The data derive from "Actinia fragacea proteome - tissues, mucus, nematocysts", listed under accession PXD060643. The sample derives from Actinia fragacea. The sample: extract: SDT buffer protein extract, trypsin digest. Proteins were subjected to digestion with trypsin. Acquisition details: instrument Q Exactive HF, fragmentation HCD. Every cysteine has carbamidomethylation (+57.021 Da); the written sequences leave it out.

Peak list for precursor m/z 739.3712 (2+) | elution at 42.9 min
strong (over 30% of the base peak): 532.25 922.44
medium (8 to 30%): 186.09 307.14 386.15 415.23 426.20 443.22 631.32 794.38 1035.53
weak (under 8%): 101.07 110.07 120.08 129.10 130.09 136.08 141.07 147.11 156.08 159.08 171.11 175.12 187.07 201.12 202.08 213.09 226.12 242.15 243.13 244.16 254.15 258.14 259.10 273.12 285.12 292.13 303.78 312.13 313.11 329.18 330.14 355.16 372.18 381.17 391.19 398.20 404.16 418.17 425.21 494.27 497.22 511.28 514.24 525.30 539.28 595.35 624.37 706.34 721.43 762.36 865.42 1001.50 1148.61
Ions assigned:
* 147.11 = y1+
* 307.14 = y2+
* 532.25 = y4+
* 631.32 = y5+
* 794.38 = y6+
* 865.42 = y7+
* 922.44 = y8+
* 1035.53 = y9+
* 1148.61 = y10+
* 186.09 = b2+
* 273.12 = b3+
* 330.14 = b4+
* 443.22 = b5+
* 129.10 = y1-H2O+
* 130.09 = y1-NH3+
* 418.17 = y3-NH3+
* 514.24 = y4-H2O+
* 312.13 = b4-H2O+
* 313.11 = b4-NH3+
* 425.21 = b5-H2O+
* 426.20 = b5-NH3+
* 539.28 = b6-NH3+
* 415.23 = a5+
* 171.11 = internal GL
* 202.08 = internal NS
* 226.12 = internal PQ
* 242.15 = internal IGA
* 258.14 = internal SGL
* 259.10 = internal NSG
* 292.13 = internal GAY
* 372.18 = internal NSGL
* 386.15 = internal PQC
* 391.19 = internal GAYV
* 101.07 = Imm-Q
* 136.08 = Imm-Y
ID: ANSGLIGAYVPQCK
Reliability: 0.99
Intensity explained: 77%
Bond coverage: 11 of 13
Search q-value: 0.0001
Termini: one end was not made by the enzyme